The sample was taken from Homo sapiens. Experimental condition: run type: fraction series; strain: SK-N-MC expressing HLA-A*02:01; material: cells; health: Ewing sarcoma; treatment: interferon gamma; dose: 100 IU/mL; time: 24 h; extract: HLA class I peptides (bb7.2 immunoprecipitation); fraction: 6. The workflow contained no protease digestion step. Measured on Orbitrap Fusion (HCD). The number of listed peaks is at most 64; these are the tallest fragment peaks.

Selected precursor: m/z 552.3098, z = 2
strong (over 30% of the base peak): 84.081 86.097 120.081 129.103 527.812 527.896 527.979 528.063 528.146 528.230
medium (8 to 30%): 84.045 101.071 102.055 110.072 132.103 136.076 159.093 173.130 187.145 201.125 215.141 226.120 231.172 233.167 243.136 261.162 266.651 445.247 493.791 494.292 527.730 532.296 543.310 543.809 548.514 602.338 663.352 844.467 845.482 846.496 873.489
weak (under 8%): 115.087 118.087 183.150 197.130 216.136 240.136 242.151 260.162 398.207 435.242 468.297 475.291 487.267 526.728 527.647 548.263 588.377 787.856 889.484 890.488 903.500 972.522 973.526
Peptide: SLWEISKQI
Conf.: 0.99
Molecular formula: C51H82N12O15 | Calculated mass: 1102.6023 Da | Error: +2.5 ppm | Bond coverage: 5 of 8 | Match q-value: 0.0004 | Precursor neutral mass: 1102.605 Da | Residues whose order the peaks leave open: S1-L2, W3-E4, S6-K7
Assigned peaks:
84.05,imm(E-H2O)
84.08,imm(K-NH3)
86.10,imm(L/I)
101.07,imm(Q)
102.06,imm(E)
132.10,y1
159.09,imm(W)
173.13,a2
201.13,b2
242.15,y2-H2O
243.14,y2-NH3
260.16,y2
475.29,y4
543.31,parent-H2O++
543.81,parent-H2O++ isotope
588.38,y5
844.47,b7
903.50,y7
972.52,b8
973.53,b8 isotope